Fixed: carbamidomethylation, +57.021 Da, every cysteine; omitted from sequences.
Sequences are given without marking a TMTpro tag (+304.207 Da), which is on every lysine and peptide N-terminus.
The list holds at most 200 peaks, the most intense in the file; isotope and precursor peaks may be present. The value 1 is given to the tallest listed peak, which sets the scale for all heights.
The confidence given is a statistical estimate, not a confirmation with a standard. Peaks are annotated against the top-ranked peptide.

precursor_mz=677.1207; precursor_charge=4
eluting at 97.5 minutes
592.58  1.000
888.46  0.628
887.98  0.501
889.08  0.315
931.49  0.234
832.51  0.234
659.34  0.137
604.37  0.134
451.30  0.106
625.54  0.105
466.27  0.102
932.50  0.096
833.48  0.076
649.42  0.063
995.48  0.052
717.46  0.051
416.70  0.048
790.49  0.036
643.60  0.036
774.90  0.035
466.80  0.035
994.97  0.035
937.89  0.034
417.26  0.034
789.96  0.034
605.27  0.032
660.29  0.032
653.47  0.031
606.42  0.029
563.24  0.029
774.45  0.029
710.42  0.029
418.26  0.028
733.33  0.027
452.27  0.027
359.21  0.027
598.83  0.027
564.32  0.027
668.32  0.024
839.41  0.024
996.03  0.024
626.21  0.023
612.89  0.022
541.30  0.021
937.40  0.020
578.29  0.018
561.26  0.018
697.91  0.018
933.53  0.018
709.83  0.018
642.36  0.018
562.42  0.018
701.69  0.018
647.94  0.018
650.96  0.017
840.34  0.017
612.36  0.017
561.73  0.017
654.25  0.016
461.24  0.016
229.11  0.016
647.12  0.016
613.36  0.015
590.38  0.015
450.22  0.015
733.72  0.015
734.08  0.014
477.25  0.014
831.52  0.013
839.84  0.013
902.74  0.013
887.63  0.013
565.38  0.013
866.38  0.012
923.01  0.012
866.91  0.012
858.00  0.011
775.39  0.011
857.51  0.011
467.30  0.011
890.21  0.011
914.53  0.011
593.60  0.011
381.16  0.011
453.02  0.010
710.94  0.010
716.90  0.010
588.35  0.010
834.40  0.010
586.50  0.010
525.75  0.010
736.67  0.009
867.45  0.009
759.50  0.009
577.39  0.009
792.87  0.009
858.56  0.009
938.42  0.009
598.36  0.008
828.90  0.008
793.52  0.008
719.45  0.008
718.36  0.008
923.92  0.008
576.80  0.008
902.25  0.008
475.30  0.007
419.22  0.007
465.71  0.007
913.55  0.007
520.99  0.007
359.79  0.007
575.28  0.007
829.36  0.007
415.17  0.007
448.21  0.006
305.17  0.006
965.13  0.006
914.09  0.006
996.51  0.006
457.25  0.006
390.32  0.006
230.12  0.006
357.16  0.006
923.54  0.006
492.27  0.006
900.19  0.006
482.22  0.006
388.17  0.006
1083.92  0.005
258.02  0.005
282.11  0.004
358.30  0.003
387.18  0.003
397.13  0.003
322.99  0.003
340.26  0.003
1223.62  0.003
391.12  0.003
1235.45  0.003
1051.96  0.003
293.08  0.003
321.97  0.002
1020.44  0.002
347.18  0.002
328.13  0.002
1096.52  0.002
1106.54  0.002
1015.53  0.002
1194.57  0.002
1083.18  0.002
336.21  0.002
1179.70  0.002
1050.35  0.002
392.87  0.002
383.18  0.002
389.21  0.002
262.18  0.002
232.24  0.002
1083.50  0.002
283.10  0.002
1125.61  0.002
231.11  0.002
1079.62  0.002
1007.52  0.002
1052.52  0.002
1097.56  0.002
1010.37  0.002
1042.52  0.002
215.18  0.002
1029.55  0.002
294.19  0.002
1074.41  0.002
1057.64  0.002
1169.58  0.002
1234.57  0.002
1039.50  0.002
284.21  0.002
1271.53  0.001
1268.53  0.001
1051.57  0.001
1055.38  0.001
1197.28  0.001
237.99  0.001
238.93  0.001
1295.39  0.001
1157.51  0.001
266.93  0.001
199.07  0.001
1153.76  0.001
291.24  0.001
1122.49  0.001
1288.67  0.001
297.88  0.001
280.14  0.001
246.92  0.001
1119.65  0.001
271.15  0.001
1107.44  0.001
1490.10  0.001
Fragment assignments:
541.30 → y5
653.47 → y12++
839.41 → y15++ +CVL
888.46 → y16++ +P
592.58 → y16+++
937.89 → y17++ +V
625.54 → y17+++
994.97 → y18++ +D
604.37 → b3 +LGE
717.46 → b4 +L
832.51 → b5 +D
931.49 → b6 +V
466.27 → b6++
605.27 → b3 isotope
718.36 → b4 isotope
833.48 → b5 isotope
932.50 → b6 isotope
Match: LGELDVPCVLALAEHDQPGVIR
Est. probability: 98%
PTMs: only the fixed ones; Elemental formula: C113[13C]7H198N30[15N]2O36S; Error: -0.2 ppm; Intensity explained: 49%; Bonds covered: 7 of 21; Protein match: Alpha/beta hydrolase fold (KY5_7104, A0A291QKM5)

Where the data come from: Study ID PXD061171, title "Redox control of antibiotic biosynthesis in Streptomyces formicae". The sample was prepared from Streptomyces formicae. Experimental condition: material: whole-cell biomass; medium: SFM agar; time: 5 days growth. Protease used: trypsin. Precursors were fragmented using CID; instrument: Orbitrap Eclipse. Fragment m/z values are accurate only to about 0.5.